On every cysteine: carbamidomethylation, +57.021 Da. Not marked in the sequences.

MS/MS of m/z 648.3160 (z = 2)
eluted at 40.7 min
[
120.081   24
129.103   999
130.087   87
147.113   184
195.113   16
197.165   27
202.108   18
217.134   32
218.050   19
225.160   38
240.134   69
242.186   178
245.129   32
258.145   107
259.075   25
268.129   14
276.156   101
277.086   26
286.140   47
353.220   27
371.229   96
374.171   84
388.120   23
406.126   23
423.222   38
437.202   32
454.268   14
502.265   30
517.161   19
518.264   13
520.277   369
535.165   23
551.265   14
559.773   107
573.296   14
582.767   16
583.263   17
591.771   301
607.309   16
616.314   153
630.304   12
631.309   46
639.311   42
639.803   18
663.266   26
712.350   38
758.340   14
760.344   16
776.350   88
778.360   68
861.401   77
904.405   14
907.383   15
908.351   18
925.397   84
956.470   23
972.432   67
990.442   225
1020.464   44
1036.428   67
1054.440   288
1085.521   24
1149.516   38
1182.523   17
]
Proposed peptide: LKEM[+15.9949]EEPFEK
Confidence: confident
Modifications: oxidation on M4; Chemical formula: C57H90N12O20S; Precursor mass error: +4.6 ppm; Matched intensity: 91%; Bonds covered: 8 of 9; From protein: Adenylosuccinate lyase (ADSL, P30566); Protein positions: 275-284; Organism: Homo sapiens; Measured neutral mass: 1294.617 Da; Specificity: one end was not made by the enzyme
Annotated peaks:
129.103  y(1)-H2O+
520.277  y(4)+
591.771  y(9)++
1054.440  y(8)+
990.442  y(8)-CH4SO+
147.113  y(1)+
242.186  b(2)+
616.314  precursor-CH4SO++
258.145  y(2)-H2O+
559.773  y(9)-CH4SO++
276.156  y(2)+
371.229  b(3)+
776.350  b(6)+
130.087  y(1)-NH3+
925.397  y(7)+
374.171  EPF internal
861.401  y(7)-CH4SO+
778.360  y(6)+
1036.428  y(8)-H2O+
631.309  y(5)-H2O+
1020.464  b(8)+
639.311  precursor-H2O++
423.222  y(3)+
712.350  b(6)-CH4SO+
1149.516  b(9)+
225.160  b(2)-NH3+
217.134  PF-CO internal
437.202  b(7)++
245.129  PF internal
502.265  y(4)-H2O+
353.220  b(3)-H2O+
277.086  EM[+15.9949] internal
259.075  EM[+15.9949]-H2O internal
120.081  imm F
1085.521  b(9)-CH4SO+
388.120  EM[+15.9949]E-H2O internal
406.126  EM[+15.9949]E internal
956.470  b(8)-CH4SO+
639.803  precursor-NH3++
583.263  y(9)-NH3++
582.767  y(9)-H2O++
760.344  y(6)-H2O+
907.383  y(7)-H2O+
758.340  b(6)-H2O+
454.268  b(4)-CH4SO+
518.264  b(4)+

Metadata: This sample is of Homo sapiens origin. Digestion was done with trypsin. Instrument and fragmentation method: Q Exactive, HCD.